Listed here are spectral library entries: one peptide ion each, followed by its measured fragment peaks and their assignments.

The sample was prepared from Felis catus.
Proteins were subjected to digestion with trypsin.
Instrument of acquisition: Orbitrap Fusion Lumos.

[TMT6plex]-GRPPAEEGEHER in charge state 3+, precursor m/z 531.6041
(102.270, 7)
(102.991, 9)
(109.672, 8)
(110.071, 16) <immonium H>
(118.962, 11)
(123.108, 11)
(150.878, 10)
(175.118, 47) <y1+>
(178.237, 57)
(215.993, 14)
(230.169, 17) <tag ion>
(231.228, 12)
(262.162, 34) <b3-NH3++>
(281.525, 15)
(341.498, 15)
(361.411, 15)
(376.771, 14)
(386.454, 16)
(426.264, 27) <b2-NH3+>
(436.766, 20)
(437.762, 20)
(441.221, 24) <y3+>
(453.276, 23)
(476.789, 16)
(502.765, 17)
(519.922, 23)
(522.811, 33)
(525.598, 34) <precursor-H2O+++>
(525.927, 100) <precursor-NH3+++>
(575.758, 34) <y10++>
(576.794, 91) <b9++>
(621.598, 15)
(627.282, 25) <y5+>
(645.322, 45) <b10++>
(709.845, 65) <b11++>
(717.836, 15)
(718.342, 53)
(731.652, 19)
(885.358, 22) <y7+>
(904.515, 19)
How sure: 95%

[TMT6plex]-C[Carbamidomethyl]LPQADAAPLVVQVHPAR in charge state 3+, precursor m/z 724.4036
(175.118, 14) <y1+>
(178.239, 11)
(183.149, 15) <LP-CO internal>
(211.144, 21) <LP internal>
(226.118, 14) <PQ internal>
(230.170, 27) <tag ion>
(309.185, 26)
(310.212, 17) <PLV internal>
(343.209, 22) <y3+>
(364.701, 36)
(390.201, 23) <b1+>
(395.156, 10)
(400.220, 13)
(412.182, 19) <PQAD internal>
(433.297, 10)
(457.734, 23)
(473.327, 12)
(475.290, 12) <a2+>
(480.268, 18) <y4+>
(493.253, 10)
(503.285, 91) <b2+>
(529.318, 11)
(579.335, 16) <y5+>
(585.351, 10)
(692.415, 16)
(707.395, 25) <y6+>
(728.396, 29) <b4+>
(735.871, 14)
(806.462, 41) <y7+>
(821.894, 16)
(905.531, 31) <y8+>
(914.459, 35) <b6+>
(915.446, 11)
(985.496, 32) <b7+>
(1007.522, 12)
(1008.494, 10)
(1008.997, 15)
(1018.616, 17) <y9+>
(1056.533, 52) <b8+>
(1115.667, 100) <y10+>
How sure: 99%

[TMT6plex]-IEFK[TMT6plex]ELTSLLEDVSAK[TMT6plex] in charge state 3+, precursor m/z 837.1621
(110.071, 57)
(120.081, 43) <immonium F>
(136.076, 27)
(159.092, 30)
(191.697, 21)
(230.170, 100) <tag ion>
(306.678, 20)
(343.255, 22) <b1+>
(376.277, 56) <y1+>
(377.238, 28)
(415.206, 56)
(447.314, 25) <y2+>
(534.344, 51) <y3+>
(539.337, 28)
(553.336, 42) <b5++>
(562.804, 22)
(609.878, 36) <b6++>
(633.414, 39) <y4+>
(660.402, 24) <b7++>
(670.409, 43)
(689.923, 57)
(692.345, 31)
(694.911, 27) <b8-H2O++>
(703.920, 59) <b8++>
(746.463, 30)
(748.442, 42) <y5+>
(751.450, 24) <b9-H2O++>
(760.460, 52) <b9++>
(817.001, 34) <b10++>
(829.402, 24)
(839.418, 26)
(877.486, 33) <y6+>
(881.523, 24) <b11++>
(939.036, 92) <b12++>
(970.531, 29)
(1023.082, 25) <b14-H2O++>
(1084.109, 24) <y15++>
(1140.662, 24)
(1176.181, 42)
(1230.594, 49)
How sure: 99%

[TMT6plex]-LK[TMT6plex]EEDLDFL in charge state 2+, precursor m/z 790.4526
(120.080, 6) <immonium F>
(136.075, 2)
(230.169, 10) <tag ion>
(235.107, 3)
(279.170, 3) <y2+>
(343.254, 3) <b1+>
(350.759, 2)
(376.275, 3)
(401.283, 2)
(415.280, 4)
(465.804, 3)
(479.802, 6) <b4++>
(488.314, 2)
(501.323, 4)
(532.362, 2)
(537.315, 52) <b5++>
(579.861, 2)
(593.857, 7) <b6++>
(602.370, 2)
(615.378, 4)
(642.366, 3) <b7-H2O++>
(651.371, 100) <b7++>
(710.907, 7)
(724.905, 13) <b8++>
(733.910, 7)
(781.447, 5) <precursor-H2O++>
(916.493, 2)
(917.499, 3)
(919.504, 3)
(943.445, 3)
(959.487, 2)
(1073.623, 7) <b5+>
(1144.607, 5)
(1145.609, 5)
(1147.615, 7)
(1237.656, 2) <y8+>
(1301.733, 6) <b7+>
(1422.767, 6)
(1423.774, 6)
(1425.777, 6)
How sure: 99%

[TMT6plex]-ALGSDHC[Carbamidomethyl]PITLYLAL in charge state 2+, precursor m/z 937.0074
(110.071, 20) <immonium H>
(181.097, 6)
(183.149, 6)
(230.170, 15) <tag ion>
(280.165, 6)
(294.181, 13) <PIT-H2O internal>
(312.191, 6) <PIT internal>
(376.276, 13)
(405.719, 13)
(406.681, 8)
(414.232, 10)
(415.195, 27)
(425.276, 6) <PITL internal>
(429.192, 48)
(440.230, 17)
(471.737, 42)
(485.734, 91) <b7++>
(534.260, 14) <b8++>
(559.268, 19)
(560.360, 72)
(576.805, 16)
(590.802, 25) <b9++>
(615.810, 7)
(632.321, 100) <b10-H2O++>
(641.326, 14) <b10++>
(672.831, 9)
(673.371, 27) <b5+>
(675.387, 7)
(688.863, 23) <b11-H2O++>
(697.868, 11) <b11++>
(720.318, 18)
(746.866, 8)
(779.398, 7) <b12++>
(806.428, 7)
(810.430, 25) <b6+>
(857.377, 18)
(879.450, 8)
(942.465, 18) <a7+>
(970.460, 47) <b7+>
(1216.678, 8)
How sure: 99%